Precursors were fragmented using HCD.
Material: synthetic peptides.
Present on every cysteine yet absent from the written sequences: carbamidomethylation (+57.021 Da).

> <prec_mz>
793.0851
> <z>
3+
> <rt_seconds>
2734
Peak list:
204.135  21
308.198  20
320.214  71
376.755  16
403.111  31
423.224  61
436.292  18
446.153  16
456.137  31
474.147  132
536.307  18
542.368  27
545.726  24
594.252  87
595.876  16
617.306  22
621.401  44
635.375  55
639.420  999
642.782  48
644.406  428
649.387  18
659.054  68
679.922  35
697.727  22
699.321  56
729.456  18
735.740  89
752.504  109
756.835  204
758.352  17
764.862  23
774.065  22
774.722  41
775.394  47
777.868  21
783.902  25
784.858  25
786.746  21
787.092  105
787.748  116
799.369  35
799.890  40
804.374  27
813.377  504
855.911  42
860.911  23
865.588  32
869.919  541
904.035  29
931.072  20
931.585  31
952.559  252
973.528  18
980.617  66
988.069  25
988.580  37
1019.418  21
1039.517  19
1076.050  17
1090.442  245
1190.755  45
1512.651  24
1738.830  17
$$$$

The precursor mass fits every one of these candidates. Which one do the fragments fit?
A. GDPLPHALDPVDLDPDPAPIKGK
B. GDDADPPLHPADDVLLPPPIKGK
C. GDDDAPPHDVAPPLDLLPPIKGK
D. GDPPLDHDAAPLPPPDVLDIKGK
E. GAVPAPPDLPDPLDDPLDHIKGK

C
Per candidate, the matched b and y ions number 3 for A, 10 for B, 28 for C, 1 for D and 1 for E.

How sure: 0.99
Explained peaks: 204.14 is y2+; 308.20 is int PPL; 320.21 is y6++; 376.76 is y7++; 403.11 is b4+; 423.22 is int PPLD; 436.29 is int PPIK; 446.15 is a5+; 456.14 is b5-H2O+; 474.15 is b5+; 536.31 is int PPLDL; 542.37 is y5+; 545.73 is b11++; 594.25 is b12++; 595.88 is y11++; 617.31 is int PPHDVA; 639.42 is y6+; 642.78 is b13++; 644.41 is y12++; 679.92 is y13++; 699.32 is b14++; 729.46 is y14++; 735.74 is y21+++; 752.50 is y7+; 756.84 is b15++; 804.37 is b16-H2O++; 813.38 is b16++; 860.91 is b17-H2O++; 865.59 is y8+; 869.92 is b17++; 904.04 is y17++; 952.56 is y18++; 980.62 is y9+; 988.07 is y19++; 1090.44 is b11+; 1190.76 is y11+; 1512.65 is b15+; 1738.83 is b17+